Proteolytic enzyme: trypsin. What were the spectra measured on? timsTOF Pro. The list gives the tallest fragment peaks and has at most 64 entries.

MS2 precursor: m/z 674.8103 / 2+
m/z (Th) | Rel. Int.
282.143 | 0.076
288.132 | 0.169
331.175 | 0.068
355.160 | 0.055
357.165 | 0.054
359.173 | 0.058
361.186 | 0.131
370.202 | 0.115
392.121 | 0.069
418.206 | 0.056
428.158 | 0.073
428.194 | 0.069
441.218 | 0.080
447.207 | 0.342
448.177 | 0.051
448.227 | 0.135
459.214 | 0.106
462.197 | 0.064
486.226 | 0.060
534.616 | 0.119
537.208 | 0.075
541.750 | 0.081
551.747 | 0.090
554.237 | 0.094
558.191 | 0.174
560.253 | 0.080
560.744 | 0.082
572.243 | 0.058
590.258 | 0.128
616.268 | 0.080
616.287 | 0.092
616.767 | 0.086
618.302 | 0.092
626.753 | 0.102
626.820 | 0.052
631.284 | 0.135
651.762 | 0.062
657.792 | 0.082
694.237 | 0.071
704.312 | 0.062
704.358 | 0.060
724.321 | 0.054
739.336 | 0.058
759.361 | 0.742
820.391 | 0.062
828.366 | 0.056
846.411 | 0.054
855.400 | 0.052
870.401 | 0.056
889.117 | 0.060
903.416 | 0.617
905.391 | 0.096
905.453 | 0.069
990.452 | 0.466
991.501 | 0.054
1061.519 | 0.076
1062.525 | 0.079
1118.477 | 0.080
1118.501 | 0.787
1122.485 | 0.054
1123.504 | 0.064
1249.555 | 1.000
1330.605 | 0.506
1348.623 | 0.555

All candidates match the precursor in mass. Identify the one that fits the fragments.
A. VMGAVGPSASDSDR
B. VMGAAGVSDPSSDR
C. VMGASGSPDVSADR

C

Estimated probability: 99%
Peaks accounted for: 361.186 is y3 | 759.361 is y7 | 846.411 is y8 | 903.416 is y9 | 990.452 is y10 | 1118.501 is y12 | 1249.555 is y13 | 288.132 is b3 | 359.173 is b4 | 590.258 is b7 | 616.268 is y13-H2O++ | 616.767 is y13-NH3++ | 428.194 is b5-H2O | 572.243 is b7-H2O